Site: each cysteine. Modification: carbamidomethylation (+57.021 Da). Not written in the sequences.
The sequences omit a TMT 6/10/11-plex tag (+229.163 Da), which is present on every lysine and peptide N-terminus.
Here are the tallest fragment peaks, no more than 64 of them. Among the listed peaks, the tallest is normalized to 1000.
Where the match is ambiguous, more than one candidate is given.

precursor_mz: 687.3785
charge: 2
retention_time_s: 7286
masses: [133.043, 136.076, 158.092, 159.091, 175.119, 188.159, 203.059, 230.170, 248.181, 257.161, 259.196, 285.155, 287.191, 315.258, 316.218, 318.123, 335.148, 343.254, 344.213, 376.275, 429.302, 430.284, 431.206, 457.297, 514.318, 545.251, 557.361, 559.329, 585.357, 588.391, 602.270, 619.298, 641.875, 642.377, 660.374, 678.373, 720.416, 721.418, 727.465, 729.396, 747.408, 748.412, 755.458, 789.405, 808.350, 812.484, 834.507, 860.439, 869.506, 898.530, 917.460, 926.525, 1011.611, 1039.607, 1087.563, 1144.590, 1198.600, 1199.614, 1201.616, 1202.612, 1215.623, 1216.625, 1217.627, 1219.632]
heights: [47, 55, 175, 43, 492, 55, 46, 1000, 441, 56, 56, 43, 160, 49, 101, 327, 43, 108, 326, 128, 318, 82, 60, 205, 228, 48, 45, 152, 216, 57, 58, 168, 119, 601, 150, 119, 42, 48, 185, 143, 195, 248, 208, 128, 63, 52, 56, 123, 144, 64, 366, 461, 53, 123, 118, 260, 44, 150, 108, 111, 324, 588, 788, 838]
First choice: GGIGAGLGGGLCR
Confidence: 99%
Modifications: only the fixed ones | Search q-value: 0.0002 | From protein: BTB/POZ domain-containing protein KCTD5 (KCTD5, Q9NXV2) | Neutral mass: 1372.742 Da | Order not shown by the fragments: none
Fragment annotation:
ion	m/z
whole tag	230.170
b6	642.377
y1	175.119
b10	926.525
y10	917.460
y2-17	318.123
b2	344.213
a3	429.302
b4	514.318
b5	585.357
b7	755.458
b3	457.297
a7	727.465
y1-17	158.092
y6	619.298
b1	287.191
b9	869.506
y8	789.405
y9	860.439
b11	1039.607
prec-18^2+	678.373
y12	1087.563
a2	316.218
a10	898.530
y3-17	431.206
y6-17	602.270
a1	259.196
a11	1011.611
b8	812.484
y5-17	545.251
imm. C(cam)	133.043
a5	557.361
y2	335.148
int(GLGG)	285.155

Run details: The analysed material came from Homo sapiens. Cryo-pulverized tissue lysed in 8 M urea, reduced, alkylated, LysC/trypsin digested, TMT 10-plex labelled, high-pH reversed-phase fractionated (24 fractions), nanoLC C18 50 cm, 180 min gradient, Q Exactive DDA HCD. Experimental condition: material: lung tissue; clinical group: never-smoker lung adenocarcinoma without EGFR or ALK alteration; extract: tryptic peptides, high-pH reversed-phase fraction, global proteome; fraction: 4. Digest: trypsin. Fragment spectra were generated by HCD and measured on Q Exactive.